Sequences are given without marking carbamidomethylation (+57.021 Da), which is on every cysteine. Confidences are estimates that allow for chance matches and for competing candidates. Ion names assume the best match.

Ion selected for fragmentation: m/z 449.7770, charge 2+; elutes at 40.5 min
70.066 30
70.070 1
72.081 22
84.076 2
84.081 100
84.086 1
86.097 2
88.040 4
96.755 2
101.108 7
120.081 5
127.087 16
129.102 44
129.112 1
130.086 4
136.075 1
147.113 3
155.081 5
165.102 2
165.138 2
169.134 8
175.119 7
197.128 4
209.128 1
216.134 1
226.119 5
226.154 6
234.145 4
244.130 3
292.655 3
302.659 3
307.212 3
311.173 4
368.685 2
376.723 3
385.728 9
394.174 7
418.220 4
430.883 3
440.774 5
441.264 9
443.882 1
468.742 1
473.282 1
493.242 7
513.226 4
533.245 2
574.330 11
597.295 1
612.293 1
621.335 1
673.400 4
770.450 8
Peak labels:
175.119  y1+ +R
473.282  y4+ +NIA
574.330  y5+ +T
673.400  y6+ +V
770.450  y7+ +P
385.728  y7++
226.154  b2+ +KP
376.723  y7-H2O++
209.128  b2-NH3+
307.212  b3-H2O+
101.108  a1+
440.774  parent-H2O++
441.264  parent-NH3++
70.066  Imm-P
72.081  Imm-V
84.081  Imm-K-NH3
86.097  Imm-L/I
129.112  Imm-R
Plausible peptides:
- KPVTNIAR 0.99
PTMs: none | Chemical formula: C39H71N13O11 | Mass error: -0.2 ppm | Bond coverage: 5 of 7 | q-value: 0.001 | Protein match: MHD domain-containing protein (TRIADDRAFT_64000, B3RZ74)

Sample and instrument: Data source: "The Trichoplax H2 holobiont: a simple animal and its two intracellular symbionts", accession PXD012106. The sample derives from Trichoplax sp. H2. Recorded for this sample: material: whole animals. Peptides were produced with trypsin as the protease. Precursors were fragmented using HCD; instrument: Q Exactive.